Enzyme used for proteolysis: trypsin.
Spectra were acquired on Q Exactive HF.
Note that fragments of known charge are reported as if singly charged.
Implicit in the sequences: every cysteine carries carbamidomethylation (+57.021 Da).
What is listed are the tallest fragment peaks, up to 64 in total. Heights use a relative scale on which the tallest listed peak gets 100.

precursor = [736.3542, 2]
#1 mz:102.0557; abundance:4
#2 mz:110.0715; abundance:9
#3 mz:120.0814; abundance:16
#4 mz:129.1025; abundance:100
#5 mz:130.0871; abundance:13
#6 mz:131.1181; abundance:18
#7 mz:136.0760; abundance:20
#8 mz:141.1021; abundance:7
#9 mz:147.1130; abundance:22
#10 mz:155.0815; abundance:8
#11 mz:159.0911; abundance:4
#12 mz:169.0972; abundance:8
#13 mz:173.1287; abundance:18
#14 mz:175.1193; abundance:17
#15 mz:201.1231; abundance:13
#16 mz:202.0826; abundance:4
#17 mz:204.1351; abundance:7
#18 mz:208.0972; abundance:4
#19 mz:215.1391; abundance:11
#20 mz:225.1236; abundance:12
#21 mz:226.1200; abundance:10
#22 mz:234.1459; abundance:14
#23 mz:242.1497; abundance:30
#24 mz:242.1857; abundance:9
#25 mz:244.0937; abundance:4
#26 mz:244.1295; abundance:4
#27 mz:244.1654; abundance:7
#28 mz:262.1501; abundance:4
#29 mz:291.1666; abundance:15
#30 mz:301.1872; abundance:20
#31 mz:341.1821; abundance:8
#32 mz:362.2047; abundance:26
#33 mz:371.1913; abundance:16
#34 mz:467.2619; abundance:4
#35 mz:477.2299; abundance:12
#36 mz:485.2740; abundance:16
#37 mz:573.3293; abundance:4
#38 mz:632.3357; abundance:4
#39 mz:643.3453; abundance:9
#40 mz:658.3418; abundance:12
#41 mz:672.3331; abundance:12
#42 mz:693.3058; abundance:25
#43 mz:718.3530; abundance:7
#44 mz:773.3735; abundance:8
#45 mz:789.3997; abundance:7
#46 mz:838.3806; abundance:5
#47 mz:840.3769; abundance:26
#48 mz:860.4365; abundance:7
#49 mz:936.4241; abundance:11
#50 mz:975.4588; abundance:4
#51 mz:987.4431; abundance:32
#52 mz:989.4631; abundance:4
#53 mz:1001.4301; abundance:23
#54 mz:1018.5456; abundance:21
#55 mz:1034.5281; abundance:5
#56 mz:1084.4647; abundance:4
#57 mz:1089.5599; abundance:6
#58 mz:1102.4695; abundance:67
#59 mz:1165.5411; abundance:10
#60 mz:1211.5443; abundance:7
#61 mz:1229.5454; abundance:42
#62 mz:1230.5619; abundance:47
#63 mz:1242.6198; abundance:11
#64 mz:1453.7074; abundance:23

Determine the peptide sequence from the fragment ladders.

Precursor m/z 736.3542 at 2+ works out to 1470.694 Da neutral mass.

Start at 19.018 (water plus a proton) and follow the y series from the C-terminus:
y1 147.1130: +128.0952 = K
y2 234.1459: +87.0329 = S
y3 291.1666: +57.0207 = G
y4 362.2047: +71.0381 = A
y5 477.2299: +115.0252 = D
y7 693.3058: +216.0759 = tentatively D + T, or E + S, order unknown
y8 840.3769: +147.0711 = F
y9 987.4431: +147.0662 = F
y10 1102.4695: +115.0264 = D
y11 1230.5619: +128.0924 = K
Whole peptide (MH+) minus the last y ion: 241.14 = tentatively L/I + Q, order unknown

b ladder (N-terminus first), start = proton (1.007):
b? 242.1497: +241.1424 = tentatively L/I + Q, order unknown
b? 485.2740: +243.1243 = tentatively D + K, or R + S, order unknown
b? 632.3357: +147.0617 = F

Partial sequence: <gap 241.1424>KDFF<gap 216.0759>DAGSK.

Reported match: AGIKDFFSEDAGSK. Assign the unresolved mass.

241.1424: AGI, 241.143 by calculation
216.0759: SE, 216.075 by calculation
Whole peptide: calculated 1470.699 Da, measured 1470.694.

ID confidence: 99%
Explained peaks: 102.0557 E immonium, 120.0814 F immonium, 129.1025 y1-18, 130.0871 y1-17, 147.1130 y1, 234.1459 y2, 242.1497 b3, 244.0937 int. DAG, 291.1666 y3, 362.2047 y4, 467.2619 b5-18, 477.2299 y5, 485.2740 b5, 632.3357 b6, 672.3331 y12^2+, 693.3058 y7, 840.3769 y8, 987.4431 y9, 1084.4647 y10-18, 1102.4695 y10, 1230.5619 y11